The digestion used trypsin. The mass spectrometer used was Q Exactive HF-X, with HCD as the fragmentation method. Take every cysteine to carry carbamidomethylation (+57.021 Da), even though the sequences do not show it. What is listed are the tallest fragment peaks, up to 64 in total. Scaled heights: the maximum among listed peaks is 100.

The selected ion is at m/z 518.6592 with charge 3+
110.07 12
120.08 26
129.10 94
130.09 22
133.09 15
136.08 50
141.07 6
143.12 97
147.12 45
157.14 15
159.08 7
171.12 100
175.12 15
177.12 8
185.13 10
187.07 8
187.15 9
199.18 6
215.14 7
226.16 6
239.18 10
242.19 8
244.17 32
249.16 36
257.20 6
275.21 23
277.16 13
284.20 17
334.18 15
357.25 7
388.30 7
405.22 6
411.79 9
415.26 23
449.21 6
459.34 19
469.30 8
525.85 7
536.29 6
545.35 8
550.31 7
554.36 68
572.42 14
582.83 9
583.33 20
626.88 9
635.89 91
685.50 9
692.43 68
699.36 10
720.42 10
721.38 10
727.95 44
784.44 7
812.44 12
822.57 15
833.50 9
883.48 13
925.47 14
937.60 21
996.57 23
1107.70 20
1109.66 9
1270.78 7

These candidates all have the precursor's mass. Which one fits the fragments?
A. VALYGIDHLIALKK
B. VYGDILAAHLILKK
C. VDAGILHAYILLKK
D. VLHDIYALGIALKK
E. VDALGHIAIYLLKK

Final answer: A, VALYGIDHLIALKK.

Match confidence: secure
Explained peaks: {"b2": 171.12, "a2": 143.12, "y1-H2O": 129.10, "y11++": 635.89, "y10++": 554.36, "y12++": 692.43, "imm. Y": 136.08, "y1": 147.12, "y13++": 727.95, "internal LY-CO": 249.16, "y2": 275.21, "y1-NH3": 130.09, "y8": 937.60, "y10": 1107.70, "y4": 459.34, "b3": 284.20, "internal LYG": 334.18, "internal AL-CO": 157.14, "y7": 822.57, "y5": 572.42, "internal LY": 277.16, "imm. H": 110.07, "internal AL": 185.13, "y6": 685.50, "y11-H2O++": 626.88, "y7++": 411.79, "y10-H2O++": 545.35, "y8++": 469.30, "internal LK": 242.19, "y3": 388.30, "y9++": 525.85, "y11": 1270.78, "internal ALYG": 405.22, "y2-H2O": 257.20, "internal YGID": 449.21}